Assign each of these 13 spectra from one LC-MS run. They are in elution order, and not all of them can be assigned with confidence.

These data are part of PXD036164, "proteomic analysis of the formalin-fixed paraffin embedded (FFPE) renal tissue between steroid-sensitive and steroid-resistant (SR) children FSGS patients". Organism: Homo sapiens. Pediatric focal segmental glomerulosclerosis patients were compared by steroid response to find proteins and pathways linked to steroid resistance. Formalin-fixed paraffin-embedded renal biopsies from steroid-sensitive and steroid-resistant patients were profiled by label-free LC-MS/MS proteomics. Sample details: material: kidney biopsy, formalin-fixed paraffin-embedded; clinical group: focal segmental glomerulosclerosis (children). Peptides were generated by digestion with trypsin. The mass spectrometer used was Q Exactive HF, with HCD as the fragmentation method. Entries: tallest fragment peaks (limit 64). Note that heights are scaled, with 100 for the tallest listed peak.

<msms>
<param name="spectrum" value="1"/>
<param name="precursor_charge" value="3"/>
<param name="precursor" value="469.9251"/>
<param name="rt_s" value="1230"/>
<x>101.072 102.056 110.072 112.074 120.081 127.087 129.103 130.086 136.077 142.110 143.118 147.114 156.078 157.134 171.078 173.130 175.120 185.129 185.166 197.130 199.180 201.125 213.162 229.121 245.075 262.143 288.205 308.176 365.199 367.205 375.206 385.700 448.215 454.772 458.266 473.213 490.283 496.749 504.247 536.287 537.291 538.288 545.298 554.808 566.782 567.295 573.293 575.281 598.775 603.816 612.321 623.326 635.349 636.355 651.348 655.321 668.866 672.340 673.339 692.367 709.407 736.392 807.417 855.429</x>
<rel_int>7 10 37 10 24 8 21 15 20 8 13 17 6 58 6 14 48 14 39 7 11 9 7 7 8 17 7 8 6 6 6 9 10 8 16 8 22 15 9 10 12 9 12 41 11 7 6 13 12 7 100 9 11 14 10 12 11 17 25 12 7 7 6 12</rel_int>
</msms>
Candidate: ALDEATK[Dimethyl]YALER 85%
What each peak is:
* 102.056 = immonium E
* 136.077 = immonium Y
* 157.134 = a2
* 175.120 = y1
* 185.129 = b2
* 454.772 = y7++
* 458.266 = internal EATK[Dimethyl]
* 490.283 = y8++
* 554.808 = y9++
* 603.816 = y10-NH3++
* 612.321 = y10++
* 651.348 = y5
* 668.866 = y11++

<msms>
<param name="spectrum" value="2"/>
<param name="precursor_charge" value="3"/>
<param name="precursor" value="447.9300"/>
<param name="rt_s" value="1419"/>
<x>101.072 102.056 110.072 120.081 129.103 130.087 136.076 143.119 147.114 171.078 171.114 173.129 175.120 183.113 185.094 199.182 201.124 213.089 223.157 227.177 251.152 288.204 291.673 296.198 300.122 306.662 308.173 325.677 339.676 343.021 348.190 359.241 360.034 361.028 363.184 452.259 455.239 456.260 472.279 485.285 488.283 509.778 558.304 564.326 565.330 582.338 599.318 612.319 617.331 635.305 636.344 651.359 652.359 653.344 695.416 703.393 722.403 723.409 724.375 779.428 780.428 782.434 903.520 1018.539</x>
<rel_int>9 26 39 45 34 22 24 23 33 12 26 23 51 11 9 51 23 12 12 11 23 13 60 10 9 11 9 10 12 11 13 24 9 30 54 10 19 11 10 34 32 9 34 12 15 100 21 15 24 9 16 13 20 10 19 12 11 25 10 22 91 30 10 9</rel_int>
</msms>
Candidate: LIPDSIGK[Methyl]DIEK 25%; else LIPDSIGKDIE[Methyl]K 10%; else LIPDSIGKD[Methyl]IEK 5%
What each peak is under the best match:
* 102.056 = immonium E
* 129.103 = y1-H2O
* 130.087 = y1-NH3
* 147.114 = y1
* 199.182 = a2
* 227.177 = b2
* 452.259 = y8++
* 509.778 = y9++
* 558.304 = y10++
* 903.520 = y8
* 1018.539 = y9

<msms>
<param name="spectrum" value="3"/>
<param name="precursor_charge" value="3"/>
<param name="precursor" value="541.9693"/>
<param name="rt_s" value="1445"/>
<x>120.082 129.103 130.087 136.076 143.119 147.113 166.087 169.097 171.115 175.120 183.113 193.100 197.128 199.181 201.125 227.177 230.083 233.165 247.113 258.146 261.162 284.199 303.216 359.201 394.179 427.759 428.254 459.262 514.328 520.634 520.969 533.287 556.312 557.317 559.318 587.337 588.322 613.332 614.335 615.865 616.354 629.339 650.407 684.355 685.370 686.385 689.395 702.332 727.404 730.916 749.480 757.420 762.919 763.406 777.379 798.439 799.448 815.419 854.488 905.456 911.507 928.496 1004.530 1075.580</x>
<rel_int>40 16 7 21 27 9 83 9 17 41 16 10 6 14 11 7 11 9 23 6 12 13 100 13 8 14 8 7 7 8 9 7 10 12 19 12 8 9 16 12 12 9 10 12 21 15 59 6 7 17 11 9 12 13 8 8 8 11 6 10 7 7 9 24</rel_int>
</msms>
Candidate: VM[Oxidation]FLLVDK[Methyl]ETDKR 45%; else VM[Oxidation]FLLVDKE[Methyl]TDKR 15%; else VM[Oxidation]FLLVDKETD[Methyl]KR 15%; else VM[Oxidation]FLLVD[Methyl]KETDKR 10%
What each peak is under the best match:
* 120.082 = immonium F
* 175.120 = y1
* 183.113 = b2-CH4SO
* 247.113 = b2
* 303.216 = y2
* 394.179 = b3
* 520.634 = parent-CH4SO+++
* 520.969 = parent-CH4SO+++ iso1
* 559.318 = y9++
* 615.865 = y10++
* 689.395 = y11++
* 730.916 = y12-CH4SO++
* 762.919 = y12++
* 905.456 = y7
* 1004.530 = y8

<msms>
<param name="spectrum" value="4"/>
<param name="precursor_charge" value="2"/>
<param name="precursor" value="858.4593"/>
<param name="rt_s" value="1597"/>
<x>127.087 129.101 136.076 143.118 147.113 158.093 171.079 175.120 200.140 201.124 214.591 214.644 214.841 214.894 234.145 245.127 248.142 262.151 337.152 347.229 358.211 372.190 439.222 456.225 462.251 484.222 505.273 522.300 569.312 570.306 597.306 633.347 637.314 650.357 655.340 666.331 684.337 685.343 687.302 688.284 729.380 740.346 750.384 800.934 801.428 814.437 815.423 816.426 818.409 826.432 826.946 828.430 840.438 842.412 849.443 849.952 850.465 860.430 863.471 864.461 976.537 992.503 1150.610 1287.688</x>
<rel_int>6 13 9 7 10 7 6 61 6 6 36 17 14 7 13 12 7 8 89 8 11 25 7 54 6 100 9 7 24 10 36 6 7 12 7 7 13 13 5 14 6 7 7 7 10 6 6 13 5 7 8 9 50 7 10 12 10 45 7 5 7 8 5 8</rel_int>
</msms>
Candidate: unassigned

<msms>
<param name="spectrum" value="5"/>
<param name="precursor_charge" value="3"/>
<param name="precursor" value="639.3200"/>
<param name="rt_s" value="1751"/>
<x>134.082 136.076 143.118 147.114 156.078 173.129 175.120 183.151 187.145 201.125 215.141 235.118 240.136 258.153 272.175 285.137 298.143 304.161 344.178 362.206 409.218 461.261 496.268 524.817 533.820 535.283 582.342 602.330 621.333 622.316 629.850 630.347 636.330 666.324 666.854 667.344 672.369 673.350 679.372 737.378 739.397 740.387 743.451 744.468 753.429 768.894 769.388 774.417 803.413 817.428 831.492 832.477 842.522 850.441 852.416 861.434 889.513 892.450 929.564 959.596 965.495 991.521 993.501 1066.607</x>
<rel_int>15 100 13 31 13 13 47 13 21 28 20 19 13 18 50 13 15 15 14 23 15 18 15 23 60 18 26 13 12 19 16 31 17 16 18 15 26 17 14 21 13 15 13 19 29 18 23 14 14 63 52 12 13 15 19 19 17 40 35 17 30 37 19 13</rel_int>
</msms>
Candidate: ESYGFNNIVGYPK[Methyl]EER 60%; else ESYGFNNIVGYPKE[Methyl]ER 20%
What each peak is under the best match:
* 136.076 = immonium Y
* 175.120 = y1
* 304.161 = y2
* 409.218 = y6-H2O++
* 496.268 = y8++
* 666.854 = y11++
* 672.369 = y5
* 740.387 = y12++
* 768.894 = y13++
* 817.428 = y6-H2O
* 850.441 = y14++
* 892.450 = y7
* 991.521 = y8

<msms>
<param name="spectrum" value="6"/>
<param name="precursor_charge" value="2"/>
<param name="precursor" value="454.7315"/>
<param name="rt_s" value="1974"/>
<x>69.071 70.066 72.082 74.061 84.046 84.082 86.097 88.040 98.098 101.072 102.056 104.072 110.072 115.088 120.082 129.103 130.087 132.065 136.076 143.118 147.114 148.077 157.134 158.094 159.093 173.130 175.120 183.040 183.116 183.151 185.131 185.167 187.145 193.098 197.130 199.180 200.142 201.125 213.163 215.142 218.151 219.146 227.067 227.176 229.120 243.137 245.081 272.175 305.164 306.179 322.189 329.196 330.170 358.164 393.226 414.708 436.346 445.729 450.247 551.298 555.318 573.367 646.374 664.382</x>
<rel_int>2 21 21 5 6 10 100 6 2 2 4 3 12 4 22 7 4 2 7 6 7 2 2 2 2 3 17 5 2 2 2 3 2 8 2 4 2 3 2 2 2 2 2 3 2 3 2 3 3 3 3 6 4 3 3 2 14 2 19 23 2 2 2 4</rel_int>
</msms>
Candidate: [Formyl]-TDLTGAFR 85%
What each peak is:
* 74.061 = immonium T
* 86.097 = immonium L/I
* 88.040 = immonium D
* 102.056 = a1
* 120.082 = immonium F
* 158.094 = y1-NH3
* 175.120 = y1
* 187.145 = internal LT-CO
* 197.130 = internal LT-H2O
* 201.125 = internal DL-CO
* 215.142 = internal LT
* 227.067 = b2-H2O
* 229.120 = internal DL
* 245.081 = b2
* 305.164 = y2-NH3
* 322.189 = y2
* 330.170 = a3
* 358.164 = b3
* 393.226 = y3
* 445.729 = parent-H2O++
* 450.247 = y4
* 551.298 = y5
* 646.374 = y6-H2O
* 664.382 = y6

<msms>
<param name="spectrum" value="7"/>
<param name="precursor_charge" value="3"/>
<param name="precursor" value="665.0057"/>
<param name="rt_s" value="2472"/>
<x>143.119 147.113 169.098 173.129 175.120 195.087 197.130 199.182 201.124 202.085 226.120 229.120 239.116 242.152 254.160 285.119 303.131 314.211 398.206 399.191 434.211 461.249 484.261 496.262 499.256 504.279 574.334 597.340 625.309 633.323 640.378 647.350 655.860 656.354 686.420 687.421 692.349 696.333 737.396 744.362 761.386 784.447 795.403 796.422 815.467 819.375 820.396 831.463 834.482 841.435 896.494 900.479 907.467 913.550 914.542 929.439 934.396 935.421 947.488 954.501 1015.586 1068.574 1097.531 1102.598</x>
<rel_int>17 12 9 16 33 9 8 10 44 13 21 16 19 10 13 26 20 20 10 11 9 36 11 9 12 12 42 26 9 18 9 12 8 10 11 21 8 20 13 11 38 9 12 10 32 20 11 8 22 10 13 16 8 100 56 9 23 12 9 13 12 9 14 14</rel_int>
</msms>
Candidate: RPTEIC[Trioxidation]ADPQFIIGGATR 85%
What each peak is:
* 175.120 = y1
* 254.160 = b2
* 461.249 = y5
* 484.261 = b4
* 574.334 = y6
* 597.340 = b5
* 687.421 = y7
* 795.403 = b14++
* 819.375 = b7
* 834.482 = y8
* 934.396 = b8

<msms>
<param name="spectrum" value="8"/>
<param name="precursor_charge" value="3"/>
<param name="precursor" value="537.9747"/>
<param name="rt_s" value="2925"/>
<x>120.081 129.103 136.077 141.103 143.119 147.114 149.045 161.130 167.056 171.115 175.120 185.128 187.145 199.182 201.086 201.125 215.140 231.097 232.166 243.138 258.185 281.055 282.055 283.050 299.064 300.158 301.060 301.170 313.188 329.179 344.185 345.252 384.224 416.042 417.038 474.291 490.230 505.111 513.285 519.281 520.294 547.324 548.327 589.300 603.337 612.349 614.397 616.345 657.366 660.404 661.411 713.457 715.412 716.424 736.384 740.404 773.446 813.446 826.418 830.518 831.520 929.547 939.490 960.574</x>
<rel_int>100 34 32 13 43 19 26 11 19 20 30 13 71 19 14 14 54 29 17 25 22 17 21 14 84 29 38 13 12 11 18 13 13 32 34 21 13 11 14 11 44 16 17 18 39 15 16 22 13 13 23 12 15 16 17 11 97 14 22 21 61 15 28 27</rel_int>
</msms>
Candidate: no confident match

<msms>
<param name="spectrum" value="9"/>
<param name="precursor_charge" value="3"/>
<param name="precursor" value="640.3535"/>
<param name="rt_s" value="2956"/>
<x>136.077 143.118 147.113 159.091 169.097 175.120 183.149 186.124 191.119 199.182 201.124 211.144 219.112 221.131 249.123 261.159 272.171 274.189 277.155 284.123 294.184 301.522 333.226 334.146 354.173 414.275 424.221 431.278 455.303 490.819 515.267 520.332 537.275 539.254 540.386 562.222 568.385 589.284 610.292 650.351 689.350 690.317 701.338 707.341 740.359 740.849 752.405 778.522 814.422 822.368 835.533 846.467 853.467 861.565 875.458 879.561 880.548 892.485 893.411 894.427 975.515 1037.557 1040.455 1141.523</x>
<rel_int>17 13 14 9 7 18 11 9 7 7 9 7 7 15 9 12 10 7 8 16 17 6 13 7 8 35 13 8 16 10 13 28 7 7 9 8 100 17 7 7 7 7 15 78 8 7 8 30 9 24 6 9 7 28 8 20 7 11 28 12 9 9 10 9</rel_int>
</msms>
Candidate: K[Dimethyl]QGLLPLTFADPADYNK 85%
What each peak is:
* 136.077 = immonium Y
* 147.113 = y1
* 169.097 = internal PA
* 183.149 = internal LP-CO
* 191.119 = internal FA-CO
* 211.144 = internal LP
* 219.112 = internal FA
* 221.131 = internal TF-CO
* 249.123 = internal TF
* 261.159 = y2
* 333.226 = b6++
* 354.173 = y6++
* 424.221 = y3
* 431.278 = b8-H2O++
* 455.303 = b4
* 539.254 = y4
* 568.385 = b5
* 610.292 = y5
* 690.317 = y6-NH3
* 707.341 = y6
* 778.522 = b7
* 822.368 = y7
* 861.565 = b8-H2O
* 879.561 = b8
* 893.411 = y8
* 1040.455 = y9
* 1141.523 = y10

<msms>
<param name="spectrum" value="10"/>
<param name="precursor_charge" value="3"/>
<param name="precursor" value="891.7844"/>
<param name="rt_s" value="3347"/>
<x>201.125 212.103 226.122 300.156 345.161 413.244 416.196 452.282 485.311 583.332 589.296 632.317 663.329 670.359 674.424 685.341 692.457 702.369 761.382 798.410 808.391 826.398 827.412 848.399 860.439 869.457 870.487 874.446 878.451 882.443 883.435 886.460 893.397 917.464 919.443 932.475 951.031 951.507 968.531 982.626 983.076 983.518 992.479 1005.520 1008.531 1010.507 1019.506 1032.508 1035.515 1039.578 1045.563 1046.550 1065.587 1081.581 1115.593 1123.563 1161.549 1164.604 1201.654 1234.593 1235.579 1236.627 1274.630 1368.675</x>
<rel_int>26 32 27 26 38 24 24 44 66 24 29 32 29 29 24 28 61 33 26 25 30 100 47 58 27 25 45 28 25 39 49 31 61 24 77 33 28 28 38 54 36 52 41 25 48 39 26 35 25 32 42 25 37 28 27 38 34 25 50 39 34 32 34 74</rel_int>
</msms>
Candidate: GHAQLGGWNGIYKGGK[Methyl]GM[Oxidation]GGWEGGIR 20%; else GHAQLGGWNGIYKGGKGM[Oxidation]GGWE[Methyl]GGIR 10%; else GHAQLGGWNGIYK[Methyl]GGKGM[Oxidation]GGWEGGIR 5%
What each peak is under the best match:
* 589.296 = y11++
* 1234.593 = y12

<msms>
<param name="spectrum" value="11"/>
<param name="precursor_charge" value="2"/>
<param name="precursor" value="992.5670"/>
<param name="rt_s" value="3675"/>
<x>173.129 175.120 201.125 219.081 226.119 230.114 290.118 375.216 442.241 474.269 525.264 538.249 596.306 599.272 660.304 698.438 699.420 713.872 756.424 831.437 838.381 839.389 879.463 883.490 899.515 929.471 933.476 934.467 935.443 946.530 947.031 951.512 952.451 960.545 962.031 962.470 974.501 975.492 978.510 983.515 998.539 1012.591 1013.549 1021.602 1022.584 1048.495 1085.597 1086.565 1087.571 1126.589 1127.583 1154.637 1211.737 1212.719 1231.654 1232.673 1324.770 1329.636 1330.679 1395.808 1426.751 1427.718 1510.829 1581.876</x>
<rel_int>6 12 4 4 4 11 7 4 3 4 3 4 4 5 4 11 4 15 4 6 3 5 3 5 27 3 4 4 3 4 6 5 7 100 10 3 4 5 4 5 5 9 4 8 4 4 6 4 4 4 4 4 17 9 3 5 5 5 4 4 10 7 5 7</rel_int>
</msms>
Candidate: AM[Oxidation]AIADALGK[Methyl]IPQTVLWR 85%
What each peak is:
* 175.120 = y1
* 219.081 = b2
* 226.119 = b3-CH4SO
* 290.118 = b3
* 596.306 = b7-CH4SO
* 660.304 = b7
* 698.438 = y12++
* 899.515 = y7
* 1012.591 = y8
* 1021.602 = b11-CH4SO
* 1085.597 = b11
* 1211.737 = y10
* 1510.829 = b15

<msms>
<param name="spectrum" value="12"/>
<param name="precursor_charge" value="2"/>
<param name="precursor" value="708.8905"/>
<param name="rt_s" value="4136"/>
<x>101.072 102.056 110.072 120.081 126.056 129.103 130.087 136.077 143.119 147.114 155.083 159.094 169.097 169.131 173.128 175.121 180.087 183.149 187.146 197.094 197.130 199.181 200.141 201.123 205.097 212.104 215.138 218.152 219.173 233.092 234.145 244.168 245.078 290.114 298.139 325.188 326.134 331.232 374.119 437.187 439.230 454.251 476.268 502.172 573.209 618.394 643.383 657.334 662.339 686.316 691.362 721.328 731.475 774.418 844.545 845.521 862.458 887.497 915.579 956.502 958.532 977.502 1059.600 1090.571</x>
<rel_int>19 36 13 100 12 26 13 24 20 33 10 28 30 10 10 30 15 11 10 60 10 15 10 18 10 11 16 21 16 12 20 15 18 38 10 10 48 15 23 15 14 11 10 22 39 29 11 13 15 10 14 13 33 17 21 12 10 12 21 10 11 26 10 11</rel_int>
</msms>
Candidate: [Formyl]-TDEQALLSSILAK 90%
What each peak is:
* 101.072 = immonium Q
* 102.056 = a1
* 129.103 = y1-H2O
* 130.087 = y1-NH3
* 147.114 = y1
* 200.141 = y2-H2O
* 201.123 = y2-NH3
* 218.152 = y2
* 245.078 = b2
* 331.232 = y3
* 374.119 = b3
* 502.172 = b4
* 573.209 = b5
* 618.394 = y6
* 731.475 = y7
* 844.545 = y8
* 915.579 = y9

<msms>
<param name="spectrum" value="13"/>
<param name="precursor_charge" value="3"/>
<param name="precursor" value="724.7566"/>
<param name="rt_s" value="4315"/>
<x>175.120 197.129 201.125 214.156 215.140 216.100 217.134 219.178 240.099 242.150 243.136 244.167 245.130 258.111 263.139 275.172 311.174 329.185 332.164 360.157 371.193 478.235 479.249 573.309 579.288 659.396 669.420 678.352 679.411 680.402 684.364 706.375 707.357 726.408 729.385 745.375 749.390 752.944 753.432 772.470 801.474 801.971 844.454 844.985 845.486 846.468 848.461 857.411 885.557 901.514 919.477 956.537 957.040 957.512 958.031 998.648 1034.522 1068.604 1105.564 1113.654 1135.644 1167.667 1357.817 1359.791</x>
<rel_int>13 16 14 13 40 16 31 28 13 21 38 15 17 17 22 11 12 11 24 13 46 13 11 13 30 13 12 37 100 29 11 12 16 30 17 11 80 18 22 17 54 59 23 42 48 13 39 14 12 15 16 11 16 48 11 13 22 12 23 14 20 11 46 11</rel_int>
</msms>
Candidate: IEQLSPFPFDLLLK[Dimethyl]EVQK 80%
What each peak is:
* 215.140 = a2
* 243.136 = b2
* 275.172 = y2
* 311.174 = internal QLS-H2O
* 329.185 = internal QLS
* 332.164 = internal SPF
* 360.157 = internal PFD
* 371.193 = b3
* 679.411 = y11++
* 752.944 = y12++
* 801.474 = y13++
* 801.971 = y13++ iso1
* 844.985 = y14++
* 845.486 = y14++ iso1
* 901.514 = y15++
* 956.537 = y16-H2O++
* 957.040 = y16-NH3++
* 998.648 = y8
* 1357.817 = y11